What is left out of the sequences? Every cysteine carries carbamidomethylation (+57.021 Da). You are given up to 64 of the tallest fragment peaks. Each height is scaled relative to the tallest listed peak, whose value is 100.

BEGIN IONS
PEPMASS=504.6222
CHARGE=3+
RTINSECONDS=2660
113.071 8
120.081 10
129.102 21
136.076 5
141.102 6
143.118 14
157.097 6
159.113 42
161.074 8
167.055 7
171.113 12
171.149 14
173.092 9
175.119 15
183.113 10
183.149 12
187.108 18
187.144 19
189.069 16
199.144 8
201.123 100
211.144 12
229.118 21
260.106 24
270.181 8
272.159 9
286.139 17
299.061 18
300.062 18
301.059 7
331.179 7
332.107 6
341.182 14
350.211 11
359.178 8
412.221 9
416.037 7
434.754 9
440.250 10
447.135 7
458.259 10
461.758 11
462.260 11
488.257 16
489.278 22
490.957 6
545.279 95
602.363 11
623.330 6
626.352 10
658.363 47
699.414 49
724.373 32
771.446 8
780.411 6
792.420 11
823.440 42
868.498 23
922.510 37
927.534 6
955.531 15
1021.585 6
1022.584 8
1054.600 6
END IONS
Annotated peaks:
m/z 175.12: y1+ +R
m/z 488.26: y4+ +GQQ
m/z 545.28: y5+ +G
m/z 658.36: y6+ +L
m/z 771.45: y7+ +L
m/z 868.50: y8+ +P
m/z 434.75: y8++
m/z 955.53: y9+ +S
m/z 1054.60: y10+ +V
m/z 187.11: b2+ +SV
m/z 458.26: b5+ +TAV
m/z 341.18: b4-H2O+
m/z 440.25: b5-H2O+
m/z 626.35: b7-H2O+
m/z 159.11: a2+
m/z 270.18: int. AVV
m/z 272.16: int. VTA
Top candidate: SVTAVVSPLLGGQQR
ID confidence: 99%
Mods: none
Molecular formula: C65H114N20O21
Theoretical neutral mass: 1510.8467 Da
Mass error: -1.3 ppm
Share of listed intensity explained: 33%
Protein match: DNA repair protein RAD51 homolog 4 (RAD51D, O75771)
Order not fixed by the main ion series: S1-V2, T3-V5, G12-Q14

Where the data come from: This sample is of Homo sapiens origin. Precursor fragmentation: HCD.